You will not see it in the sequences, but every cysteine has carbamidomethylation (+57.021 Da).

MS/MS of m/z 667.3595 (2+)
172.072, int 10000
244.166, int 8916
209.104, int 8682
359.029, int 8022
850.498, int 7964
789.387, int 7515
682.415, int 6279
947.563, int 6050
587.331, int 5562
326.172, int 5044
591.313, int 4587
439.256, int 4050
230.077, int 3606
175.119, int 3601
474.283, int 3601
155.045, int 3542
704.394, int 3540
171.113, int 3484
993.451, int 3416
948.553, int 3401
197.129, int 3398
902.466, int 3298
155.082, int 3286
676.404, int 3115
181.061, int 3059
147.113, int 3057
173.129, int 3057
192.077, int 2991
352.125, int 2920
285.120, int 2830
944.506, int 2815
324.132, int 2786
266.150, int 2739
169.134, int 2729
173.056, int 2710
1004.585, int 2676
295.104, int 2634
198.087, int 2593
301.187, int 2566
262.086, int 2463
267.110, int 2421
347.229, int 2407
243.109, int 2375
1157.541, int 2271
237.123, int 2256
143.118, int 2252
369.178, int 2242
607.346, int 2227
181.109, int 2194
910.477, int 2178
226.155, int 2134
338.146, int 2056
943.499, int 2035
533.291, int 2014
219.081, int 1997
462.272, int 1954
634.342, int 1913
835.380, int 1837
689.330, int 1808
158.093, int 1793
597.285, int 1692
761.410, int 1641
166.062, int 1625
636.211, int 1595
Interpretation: GNASGPPAPVELPK [99%]
Mods: none | Chemical formula: C59H96N16O19 | Mass error: +0.5 ppm | Matched intensity: 35% | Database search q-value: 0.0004 | From protein: Probable quinone oxidoreductase (MMYC01_205872, A0A175W4P2) | Neutral mass: 1332.704 Da | Peptide ends: one end was not made by the enzyme
Marked peaks:
147.113	y1
244.166	y2
682.415	y6
850.498	y8
947.563	y9
474.283	y9^2
1004.585	y10
172.072	b2
243.109	b3
226.155	y2-H2O
155.045	b2-NH3
266.150	internal PPA
326.172	internal PVE
439.256	internal PVEL
462.272	internal PPAPV
591.313	internal PPAPVE
607.346	internal PAPVEL

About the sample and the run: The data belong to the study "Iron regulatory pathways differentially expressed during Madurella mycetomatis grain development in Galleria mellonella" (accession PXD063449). The analysed material came from Madurella mycetomatis. Conditions of this sample: strain: MM55; material: mycelia; treatment: iron limitation; time: 7 days; medium: iron-deplete yeast nitrogen base with glucose and glutamine, pH 6.5; extract: SDS lysate, FASP tryptic digest. The protease used was trypsin. The spectra come from Q Exactive, and fragmentation was by HCD.